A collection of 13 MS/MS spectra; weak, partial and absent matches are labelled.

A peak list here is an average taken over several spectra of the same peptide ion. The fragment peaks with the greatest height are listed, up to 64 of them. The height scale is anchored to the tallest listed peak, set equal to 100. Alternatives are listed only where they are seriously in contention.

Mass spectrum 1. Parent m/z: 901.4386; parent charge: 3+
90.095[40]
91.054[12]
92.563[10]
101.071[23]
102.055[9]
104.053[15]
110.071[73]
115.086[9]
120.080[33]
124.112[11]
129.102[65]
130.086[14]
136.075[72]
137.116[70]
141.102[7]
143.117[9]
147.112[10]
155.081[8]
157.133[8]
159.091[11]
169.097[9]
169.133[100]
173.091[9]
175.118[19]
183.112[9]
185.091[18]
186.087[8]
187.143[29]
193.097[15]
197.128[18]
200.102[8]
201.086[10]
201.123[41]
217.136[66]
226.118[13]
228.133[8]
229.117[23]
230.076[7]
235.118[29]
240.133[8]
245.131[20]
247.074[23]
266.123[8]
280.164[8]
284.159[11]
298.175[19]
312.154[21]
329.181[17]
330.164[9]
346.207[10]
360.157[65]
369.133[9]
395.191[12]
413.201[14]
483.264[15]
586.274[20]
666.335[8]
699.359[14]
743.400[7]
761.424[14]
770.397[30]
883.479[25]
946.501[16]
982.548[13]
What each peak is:
- 110.071: immonium H
- 217.136: a2
- 360.157: b3
- 129.102: y1-H2O
- 201.123: y2-NH3
- 770.397: y7
- 883.479: y8
- 101.071: immonium Q
- 312.154: internal-DLT-H2O
- 245.131: b2
- 586.274: y5
- 329.181: y3-NH3
- 483.264: y4
- 104.053: immonium M
- 130.086: y1-NH3
- 699.359: y6
- 982.548: y9
- 147.112: y1
- 346.207: y3
- 330.164: internal-DLT
- 102.055: immonium E
- 369.133: internal-CHQ
Best candidate: LMDLTTLNDDDTDEKVIALCHQAK (highly likely)
Modifications: none | Bond coverage: 10 of 23 | Protein's organism: Escherichia coli

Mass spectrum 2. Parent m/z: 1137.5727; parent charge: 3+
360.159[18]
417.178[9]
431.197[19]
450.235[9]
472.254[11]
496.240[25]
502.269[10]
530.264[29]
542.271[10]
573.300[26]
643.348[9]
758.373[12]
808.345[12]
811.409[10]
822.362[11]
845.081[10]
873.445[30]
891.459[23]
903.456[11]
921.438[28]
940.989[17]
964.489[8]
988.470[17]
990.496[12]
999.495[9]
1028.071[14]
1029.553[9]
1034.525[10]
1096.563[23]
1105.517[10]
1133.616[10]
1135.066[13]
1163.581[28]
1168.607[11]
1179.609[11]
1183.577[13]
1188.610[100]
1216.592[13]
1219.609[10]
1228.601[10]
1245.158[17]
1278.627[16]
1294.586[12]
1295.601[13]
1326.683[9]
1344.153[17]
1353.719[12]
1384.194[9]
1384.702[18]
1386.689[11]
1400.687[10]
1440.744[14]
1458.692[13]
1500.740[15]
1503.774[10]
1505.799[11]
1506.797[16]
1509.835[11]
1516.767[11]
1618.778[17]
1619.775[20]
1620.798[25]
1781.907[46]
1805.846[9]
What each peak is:
- 873.445: y8
- 530.264: b5
- 921.438: b8
- 573.300: y5
- 496.240: internal-PSPVD
- 431.197: b4
- 360.159: b3
- 1384.702: y26^2
- 988.470: y9
- 1618.778: b31^2
- 1216.592: y11
- 758.373: b7
- 990.496: y19-NH3^2
- 1386.689: y13
- 472.254: y4
- 502.269: a5
- 1034.525: b9
- 643.348: b6
Best candidate: MLDAVIDYLPSPVDVPAIN[Deamidated]GILDDGKDTPAER (highly likely)
Modifications: deamidation on N19 | Bond coverage: 14 of 31 | Protein's organism: Escherichia coli

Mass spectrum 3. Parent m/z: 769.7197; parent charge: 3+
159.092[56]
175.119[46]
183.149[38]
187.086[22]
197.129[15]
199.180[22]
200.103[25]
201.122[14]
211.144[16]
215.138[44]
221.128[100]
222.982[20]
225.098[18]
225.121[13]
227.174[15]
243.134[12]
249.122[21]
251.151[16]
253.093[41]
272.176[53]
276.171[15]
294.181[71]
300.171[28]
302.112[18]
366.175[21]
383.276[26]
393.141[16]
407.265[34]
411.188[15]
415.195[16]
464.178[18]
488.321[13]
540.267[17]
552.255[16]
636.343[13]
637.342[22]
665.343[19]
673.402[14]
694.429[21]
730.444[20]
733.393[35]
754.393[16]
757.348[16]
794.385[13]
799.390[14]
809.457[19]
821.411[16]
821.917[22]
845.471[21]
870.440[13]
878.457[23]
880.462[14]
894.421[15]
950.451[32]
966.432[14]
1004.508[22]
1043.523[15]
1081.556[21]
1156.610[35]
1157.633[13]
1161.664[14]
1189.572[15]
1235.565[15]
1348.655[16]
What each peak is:
- 294.181: y2
- 159.092: immonium W
- 272.176: a2
- 407.265: y3
- 300.171: b2
- 878.457: y14^2
- 821.917: y13^2
- 1004.508: y16^2
- 637.342: a5
- 366.175: internal-DHL
- 1081.556: y9
- 665.343: b5
- 540.267: b8^2
- 415.195: b3
- 754.393: b12^2
- 552.255: b4
- 276.171: y2-H2O
- 794.385: b6
Best candidate: LWDHLEERFPLAYN[Deamidated]DLFK (almost certain)
Modifications: deamidation on N14 | Bond coverage: 10 of 17 | Protein's organism: Escherichia coli

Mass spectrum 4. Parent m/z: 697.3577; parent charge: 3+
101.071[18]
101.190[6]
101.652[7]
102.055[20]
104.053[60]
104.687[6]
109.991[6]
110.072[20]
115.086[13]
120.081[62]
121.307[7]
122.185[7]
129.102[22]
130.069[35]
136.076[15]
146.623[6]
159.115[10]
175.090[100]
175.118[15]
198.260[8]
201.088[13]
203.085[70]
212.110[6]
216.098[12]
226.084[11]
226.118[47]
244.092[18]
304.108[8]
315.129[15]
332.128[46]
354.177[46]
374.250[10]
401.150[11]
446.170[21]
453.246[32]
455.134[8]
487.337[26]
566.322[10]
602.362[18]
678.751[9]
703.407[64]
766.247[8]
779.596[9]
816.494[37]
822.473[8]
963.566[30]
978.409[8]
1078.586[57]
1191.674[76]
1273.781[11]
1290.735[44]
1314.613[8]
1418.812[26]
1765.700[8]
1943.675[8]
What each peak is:
- 175.090: a2
- 1191.674: y10
- 203.085: b2
- 703.407: y6
- 120.081: immonium F
- 104.053: immonium M
- 1078.586: y9
- 226.118: internal-PQ
- 332.128: b3
- 354.177: internal-PQQ
- 1290.735: y11
- 816.494: y7
- 453.246: internal-PQQV
- 963.566: y8
- 1418.812: y12
- 487.337: y4
- 102.055: immonium E
- 602.362: y5
- 101.071: immonium Q
- 175.118: y1
- 201.088: internal-AE
- 374.250: y3
- 566.322: internal-PQQVL
- 822.473: y14^2
Best candidate: MAEN[Deamidated]PQQVLDFLTDLAKR (almost certain)
Modifications: deamidation on N4 | Bond coverage: 14 of 17 | Protein's organism: Escherichia coli

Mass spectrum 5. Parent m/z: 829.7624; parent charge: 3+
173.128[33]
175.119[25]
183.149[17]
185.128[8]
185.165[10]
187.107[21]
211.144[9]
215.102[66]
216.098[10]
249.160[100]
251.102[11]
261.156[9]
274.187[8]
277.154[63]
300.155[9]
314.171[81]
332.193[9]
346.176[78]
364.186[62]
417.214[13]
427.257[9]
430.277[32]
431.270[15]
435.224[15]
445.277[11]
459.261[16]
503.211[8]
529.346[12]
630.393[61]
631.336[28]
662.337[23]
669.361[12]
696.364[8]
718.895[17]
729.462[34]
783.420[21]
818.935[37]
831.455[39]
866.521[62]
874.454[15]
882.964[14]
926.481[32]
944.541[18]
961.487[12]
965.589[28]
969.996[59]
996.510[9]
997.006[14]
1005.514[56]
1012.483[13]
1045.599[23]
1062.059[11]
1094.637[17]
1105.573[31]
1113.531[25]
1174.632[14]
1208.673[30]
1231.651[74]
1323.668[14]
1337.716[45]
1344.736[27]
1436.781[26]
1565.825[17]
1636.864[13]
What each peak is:
- 249.160: a2
- 346.176: b3-H2O
- 277.154: b2
- 364.186: b3
- 866.521: y8
- 630.393: y6
- 1337.716: y12
- 818.935: y15^2
- 729.462: y7
- 430.277: y4
- 1208.673: y11
- 965.589: y9
- 1436.781: y13
- 175.119: y1
- 783.420: y14^2
- 718.895: y13^2
- 1094.637: y10
- 1565.825: y14
- 459.261: b4-H2O
- 874.454: y16-H2O^2
- 435.224: internal-YSIA
- 997.006: y19-H2O^2
- 1636.864: y15
- 669.361: y12^2
- 961.487: y18-H2O^2
- 529.346: y5
- 251.102: internal-YS
- 300.155: internal-AEV
- 185.128: internal-IA
- 274.187: y2
Best candidate: LYSIASSQ[Deamidated]AEVENEVHVTVGVVR (almost certain)
Modifications: deamidation on Q8 | Bond coverage: 16 of 22 | Protein's organism: Escherichia coli

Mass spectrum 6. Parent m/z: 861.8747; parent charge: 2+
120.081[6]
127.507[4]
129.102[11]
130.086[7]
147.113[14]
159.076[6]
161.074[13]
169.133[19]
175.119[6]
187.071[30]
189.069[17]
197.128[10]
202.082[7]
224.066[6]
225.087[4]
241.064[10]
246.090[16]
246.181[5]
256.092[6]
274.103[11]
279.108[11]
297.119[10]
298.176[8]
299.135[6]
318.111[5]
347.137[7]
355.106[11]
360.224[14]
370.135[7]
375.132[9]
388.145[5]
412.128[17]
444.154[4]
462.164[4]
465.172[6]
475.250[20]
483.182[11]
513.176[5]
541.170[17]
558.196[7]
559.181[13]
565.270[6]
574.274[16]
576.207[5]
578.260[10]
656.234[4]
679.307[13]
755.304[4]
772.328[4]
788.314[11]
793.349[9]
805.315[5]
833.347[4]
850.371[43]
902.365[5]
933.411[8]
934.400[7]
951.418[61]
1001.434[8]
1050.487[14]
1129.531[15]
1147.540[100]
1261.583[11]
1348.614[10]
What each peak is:
- 850.371: y7
- 475.250: y4
- 189.069: b2
- 360.224: y3
- 147.113: y1
- 161.074: a2
- 129.102: y1-H2O
- 130.086: y1-NH3
- 246.181: y2
- 318.111: b3
- 833.347: y7-NH3
Best candidate: MGESNPVTGNTC[Carbamidomethyl]DNVK (highly likely)
Modifications: carbamidomethylation on C12 | Bond coverage: 7 of 15 | Protein's organism: Escherichia coli

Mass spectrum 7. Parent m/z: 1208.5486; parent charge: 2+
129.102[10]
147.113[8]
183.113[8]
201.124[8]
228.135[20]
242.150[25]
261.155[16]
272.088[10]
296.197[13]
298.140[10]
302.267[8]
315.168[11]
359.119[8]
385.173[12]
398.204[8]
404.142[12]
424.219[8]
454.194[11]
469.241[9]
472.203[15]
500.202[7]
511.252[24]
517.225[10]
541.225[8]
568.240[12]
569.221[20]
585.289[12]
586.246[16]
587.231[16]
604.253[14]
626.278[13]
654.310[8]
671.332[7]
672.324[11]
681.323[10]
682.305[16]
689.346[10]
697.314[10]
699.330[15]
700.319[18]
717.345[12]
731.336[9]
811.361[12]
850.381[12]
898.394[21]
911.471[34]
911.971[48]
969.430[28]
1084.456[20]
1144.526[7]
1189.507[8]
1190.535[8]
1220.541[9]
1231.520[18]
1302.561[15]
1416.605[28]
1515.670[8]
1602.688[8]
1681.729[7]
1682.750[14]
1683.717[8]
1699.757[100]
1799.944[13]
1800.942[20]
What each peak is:
- 1699.757: y16
- 969.430: y9
- 1416.605: y13
- 511.252: y4
- 898.394: y8
- 228.135: b2
- 1084.456: y10
- 700.319: b7-NH3
- 1231.520: y11
- 586.246: b6-H2O
- 587.231: b6-NH3
- 261.155: y2
- 699.330: b7-H2O
- 1302.561: y12
- 604.253: b6
- 626.278: y5
- 717.345: b7
- 404.142: internal-NSSD
- 850.381: y16^2
- 811.361: y7
- 385.173: b4-NH3
- 315.168: b3
- 298.140: b3-NH3
- 517.225: b5
- 689.346: a7
- 129.102: y1-H2O
- 697.314: y6
- 469.241: internal-PSVNA
- 424.219: y3
- 201.124: internal-SL
- 398.204: internal-PSVN
- 183.113: internal-SL-H2O
- 147.113: y1
- 1515.670: y14
- 500.202: b5-NH3
Best candidate: LNSSDSLPSVNAFDASNADSYNK (almost certain)
Modifications: none | Bond coverage: 19 of 22

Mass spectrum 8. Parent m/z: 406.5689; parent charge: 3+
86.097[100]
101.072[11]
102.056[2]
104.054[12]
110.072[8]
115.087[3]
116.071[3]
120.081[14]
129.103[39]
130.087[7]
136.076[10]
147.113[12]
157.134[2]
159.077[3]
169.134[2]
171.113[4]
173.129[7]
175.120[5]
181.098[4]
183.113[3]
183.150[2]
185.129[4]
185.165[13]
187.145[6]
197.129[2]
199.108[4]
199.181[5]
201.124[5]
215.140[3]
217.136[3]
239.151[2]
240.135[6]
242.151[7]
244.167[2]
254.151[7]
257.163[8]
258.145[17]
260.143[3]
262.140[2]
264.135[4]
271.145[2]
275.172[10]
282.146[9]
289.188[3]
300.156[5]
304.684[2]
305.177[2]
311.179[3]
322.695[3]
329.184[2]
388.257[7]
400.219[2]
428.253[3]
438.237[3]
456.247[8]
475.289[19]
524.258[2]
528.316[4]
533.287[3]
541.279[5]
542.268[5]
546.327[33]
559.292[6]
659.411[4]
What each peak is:
- 86.097: immonium L/I
- 129.103: y1-H2O
- 546.327: y5
- 475.289: y4
- 258.145: y2-NH3
- 104.054: immonium M
- 147.113: y1
- 101.072: immonium Q
- 275.172: y2
- 282.146: internal-PTT-H2O
- 257.163: y2-H2O
- 242.151: internal-LQ
- 388.257: y3
- 130.087: y1-NH3
- 173.129: internal-SL-CO
- 559.292: b5
- 187.145: internal-TI-CO
- 541.279: b5-H2O
- 201.124: internal-SL
- 300.156: internal-PTT
- 542.268: b5-NH3
- 659.411: y6
- 185.129: internal-IA
- 171.113: internal-PT-CO
- 528.316: y5-H2O
- 199.108: internal-PT
- 181.098: internal-PT-H2O
- 215.140: internal-TI
- 159.077: internal-AS
- 183.113: internal-SL-H2O
- 260.143: b2
- 428.253: internal-KPTT
- 400.219: internal-ASLQ
- 329.184: internal-SLQ
- 157.134: internal-IA-CO
- 197.129: internal-TI-H2O
- 271.145: b5-H2O^2
Best candidate: MKPTTIASLQK (almost certain)
Modifications: none | Bond coverage: 7 of 10

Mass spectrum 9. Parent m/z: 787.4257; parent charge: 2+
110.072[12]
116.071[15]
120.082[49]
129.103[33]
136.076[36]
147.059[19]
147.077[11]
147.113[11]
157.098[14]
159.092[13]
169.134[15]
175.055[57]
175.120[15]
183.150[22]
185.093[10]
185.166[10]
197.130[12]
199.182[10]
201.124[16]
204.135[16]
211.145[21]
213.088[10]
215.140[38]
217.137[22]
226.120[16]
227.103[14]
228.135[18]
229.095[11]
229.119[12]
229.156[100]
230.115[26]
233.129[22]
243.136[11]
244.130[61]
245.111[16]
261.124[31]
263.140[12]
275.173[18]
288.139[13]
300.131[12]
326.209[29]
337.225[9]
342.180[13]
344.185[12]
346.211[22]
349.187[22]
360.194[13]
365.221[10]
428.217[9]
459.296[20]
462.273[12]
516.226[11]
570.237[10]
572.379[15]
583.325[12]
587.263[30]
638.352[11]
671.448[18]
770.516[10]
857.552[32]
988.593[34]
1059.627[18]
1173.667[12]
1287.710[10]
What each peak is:
- 988.593: y10
- 129.103: y1-H2O
- 857.552: y9
- 346.211: y4
- 459.296: y5
- 275.173: y3
- 1059.627: y11
- 671.448: y7
- 204.135: y2
- 572.379: y6
- 1173.667: y12
- 147.113: y1
- 1287.710: y13
- 770.516: y8
Best candidate: [Acetyl]-MLNNAMSVVILAAGK (almost certain)
Modifications: acetylation on the N-terminus | Bond coverage: 13 of 14 | Protein's organism: Escherichia coli

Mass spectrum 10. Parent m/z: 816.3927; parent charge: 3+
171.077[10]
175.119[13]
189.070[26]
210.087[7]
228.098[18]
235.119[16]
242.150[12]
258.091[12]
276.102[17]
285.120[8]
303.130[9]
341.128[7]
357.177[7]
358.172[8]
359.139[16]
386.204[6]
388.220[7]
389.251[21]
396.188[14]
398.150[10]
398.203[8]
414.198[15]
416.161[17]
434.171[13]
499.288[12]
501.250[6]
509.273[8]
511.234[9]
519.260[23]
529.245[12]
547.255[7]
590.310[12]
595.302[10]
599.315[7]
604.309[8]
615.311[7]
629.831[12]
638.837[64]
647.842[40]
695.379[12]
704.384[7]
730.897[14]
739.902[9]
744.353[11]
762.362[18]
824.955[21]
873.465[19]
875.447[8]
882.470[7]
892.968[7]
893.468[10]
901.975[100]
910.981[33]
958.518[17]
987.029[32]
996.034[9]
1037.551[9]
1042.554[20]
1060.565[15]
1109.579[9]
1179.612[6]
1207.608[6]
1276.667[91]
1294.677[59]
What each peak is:
- 189.070: b2
- 519.260: a6
- 389.251: y3
- 1042.554: y9-H2O
- 762.362: y6
- 416.161: b5-H2O
- 276.102: b3
- 359.139: b4-H2O
- 1060.565: y9
- 175.119: y1
- 434.171: b5
- 258.091: b3-H2O
- 242.150: internal-GIA
- 529.245: b6-H2O
- 303.130: internal-GSTG
- 875.447: y7
- 357.177: internal-N[Deamidated]GIA
- 547.255: b6
- 615.311: y5-H2O
Best candidate: MGSTGIGN[Deamidated]GIAIPH[Phospho]GKLEEDTLR (highly likely)
Modifications: deamidation on N8 and phosphorylation on H14 | Bond coverage: 9 of 22 | Protein's organism: Escherichia coli

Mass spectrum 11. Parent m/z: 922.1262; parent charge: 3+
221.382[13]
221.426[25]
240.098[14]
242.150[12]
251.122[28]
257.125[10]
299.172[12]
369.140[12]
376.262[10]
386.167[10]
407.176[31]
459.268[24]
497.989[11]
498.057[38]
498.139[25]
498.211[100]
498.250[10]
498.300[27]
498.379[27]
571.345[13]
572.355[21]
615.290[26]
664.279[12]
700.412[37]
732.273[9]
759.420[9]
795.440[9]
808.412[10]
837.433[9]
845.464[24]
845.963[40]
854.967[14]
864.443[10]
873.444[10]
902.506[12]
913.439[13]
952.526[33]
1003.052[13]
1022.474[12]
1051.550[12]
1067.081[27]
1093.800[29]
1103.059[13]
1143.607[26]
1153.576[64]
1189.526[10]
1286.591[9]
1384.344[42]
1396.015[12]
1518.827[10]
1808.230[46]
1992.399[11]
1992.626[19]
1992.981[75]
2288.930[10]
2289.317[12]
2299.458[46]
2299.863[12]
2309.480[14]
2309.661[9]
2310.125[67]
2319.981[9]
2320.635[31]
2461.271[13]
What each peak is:
- 845.963: y16-H3PO4^2 13C
- 952.526: y18-H3PO4^2
- 407.176: b3
- 251.122: a2
- 845.464: y16-H3PO4^2
- 664.279: b5
- 808.412: y14^2
- 759.420: y14-H3PO4^2
Best candidate: MFQQEVTITAPNGLHT[Phospho]RPAAQFVK (about even)

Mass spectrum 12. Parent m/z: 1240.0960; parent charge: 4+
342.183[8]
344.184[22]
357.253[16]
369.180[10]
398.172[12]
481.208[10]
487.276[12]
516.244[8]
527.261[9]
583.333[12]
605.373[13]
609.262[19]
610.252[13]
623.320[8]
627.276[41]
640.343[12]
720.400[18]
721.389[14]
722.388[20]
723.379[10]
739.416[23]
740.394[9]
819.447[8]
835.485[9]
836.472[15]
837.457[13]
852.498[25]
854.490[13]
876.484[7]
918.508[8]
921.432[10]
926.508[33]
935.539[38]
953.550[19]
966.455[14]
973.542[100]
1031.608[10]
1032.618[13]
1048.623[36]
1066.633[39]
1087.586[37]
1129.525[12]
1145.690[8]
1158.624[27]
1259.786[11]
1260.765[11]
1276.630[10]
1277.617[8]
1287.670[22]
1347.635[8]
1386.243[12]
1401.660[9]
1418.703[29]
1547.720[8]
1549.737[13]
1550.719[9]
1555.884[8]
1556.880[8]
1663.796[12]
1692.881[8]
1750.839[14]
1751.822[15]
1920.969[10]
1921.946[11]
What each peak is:
- 973.542: y9
- 1066.633: b10
- 935.539: b9-H2O
- 1087.586: y10
- 1048.623: b10-H2O
- 1418.703: y13
- 1158.624: y11
- 852.498: b8
- 739.416: b7
- 1287.670: y12
- 722.388: b7-NH3
- 953.550: b9
- 720.400: y6
- 357.253: y3
- 1751.822: y16
- 605.373: y5
- 1549.737: y14
- 640.343: b6
- 487.276: y9^2
- 1921.946: y18
- 723.379: b7-NH3 13C
- 369.180: internal-PGVD
- 1550.719: y14 13C
- 835.485: b8-NH3
- 623.320: b6-NH3
- 1145.690: b11-H2O
- 342.183: internal-NQV
- 876.484: y8
Best candidate: LVGQNQVITIPEGN[Deamidated]TQPLEYFAAEYQMGLSN[Deamidated]MMEANPGVDTFLPK (highly likely)
Modifications: deamidation on N14 and deamidation on N31 | Bond coverage: 17 of 44 | Protein's organism: Escherichia coli

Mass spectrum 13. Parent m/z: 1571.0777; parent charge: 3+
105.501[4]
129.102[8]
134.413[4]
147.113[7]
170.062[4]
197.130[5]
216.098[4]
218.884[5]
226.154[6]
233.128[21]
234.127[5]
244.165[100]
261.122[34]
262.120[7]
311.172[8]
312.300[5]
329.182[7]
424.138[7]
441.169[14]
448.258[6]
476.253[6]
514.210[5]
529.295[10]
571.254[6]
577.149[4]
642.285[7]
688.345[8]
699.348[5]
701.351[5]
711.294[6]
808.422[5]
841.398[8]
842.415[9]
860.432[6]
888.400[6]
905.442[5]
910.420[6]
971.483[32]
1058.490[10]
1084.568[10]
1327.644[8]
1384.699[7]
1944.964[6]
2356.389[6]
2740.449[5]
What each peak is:
- 244.165: y2
- 261.122: internal-PY
- 971.483: y10
- 233.128: internal-PY-CO
- 529.295: y5
- 1084.568: y11
- 842.415: y17^2
- 311.172: b3-H2O
- 688.345: internal-PYIWGA
- 129.102: y1-H2O
- 329.182: b3
- 1384.699: y15
- 262.120: internal-NF
- 147.113: y1
- 1944.964: b17-H2O
- 226.154: y2-H2O
- 571.254: internal-PDMLN
- 448.258: a4
- 888.400: b8-NH3
- 476.253: b4
- 234.127: internal-NF-CO
- 905.442: b8
- 197.130: b2-H2O
- 699.348: internal-PDMLNK
- 701.351: y7
- 216.098: internal-TN
Best candidate: LTNFSNLDPDMLNKPFDPN[Deamidated]N[Deamidated]DYSIPYIWGATAIGVNGDAVDPK (less likely); LTNFSNLDPDMLN[Deamidated]KPFDPNN[Deamidated]DYSIPYIWGATAIGVNGDAVDPK (less likely); LTNFSNLDPDMLN[Deamidated]KPFDPN[Deamidated]NDYSIPYIWGATAIGVNGDAVDPK (less likely)

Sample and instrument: The biological material was derived from Escherichia coli. These are HCD spectra.